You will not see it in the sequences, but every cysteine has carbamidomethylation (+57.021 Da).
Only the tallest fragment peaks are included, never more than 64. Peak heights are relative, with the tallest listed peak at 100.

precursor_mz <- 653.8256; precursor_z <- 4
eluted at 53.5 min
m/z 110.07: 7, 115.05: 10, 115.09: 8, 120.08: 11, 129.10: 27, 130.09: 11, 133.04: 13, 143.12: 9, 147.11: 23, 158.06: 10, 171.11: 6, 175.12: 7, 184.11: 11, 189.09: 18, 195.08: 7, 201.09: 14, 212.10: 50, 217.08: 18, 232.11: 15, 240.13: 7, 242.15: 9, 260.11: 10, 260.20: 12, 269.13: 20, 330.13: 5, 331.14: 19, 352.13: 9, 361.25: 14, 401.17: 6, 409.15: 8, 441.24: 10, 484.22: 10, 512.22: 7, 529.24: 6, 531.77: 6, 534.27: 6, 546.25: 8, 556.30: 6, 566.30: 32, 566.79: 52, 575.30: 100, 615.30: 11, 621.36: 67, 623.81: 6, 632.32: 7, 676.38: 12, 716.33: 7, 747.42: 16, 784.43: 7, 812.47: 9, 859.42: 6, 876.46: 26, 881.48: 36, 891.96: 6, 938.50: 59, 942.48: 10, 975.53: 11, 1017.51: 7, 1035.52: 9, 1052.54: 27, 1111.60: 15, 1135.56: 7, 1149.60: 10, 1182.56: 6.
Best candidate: TLGFLNHYQM[+15.9949]KNPNGPYPYTLK (0.90)
Mods: oxidation on M10
Chemical formula: C121H178N30O33S
Theoretical neutral mass: 2611.2893 Da
Fragment annotation: y10^2 at 575.30 | y5 at 621.36 | y8 at 938.50 | y10-NH3^2 at 566.79 | NP internal at 212.10 | y7 at 881.48 | y10-H2O^2 at 566.30 | y1-H2O at 129.10 | y9 at 1052.54 | y1 at 147.11 | PNG internal at 269.13 | y3 at 361.25 | y2 at 260.20 | y1-NH3 at 130.09 | imm. F at 120.08 | NP-CO internal at 184.11 | y10 at 1149.60 | y7^2 at 441.24 | y9-NH3 at 1035.52 | LG-CO internal at 143.12 | y6 at 784.43 | y11^2 at 632.32 | imm. H at 110.07 | PNGPY internal at 529.24 | LG internal at 171.11 | y11-NH3^2 at 623.81

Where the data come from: Origin (species): Homo sapiens. Sample conditions: material: bladder tissue; method: LC-MS/MS, Q Exactive HF. The fragments were produced by HCD.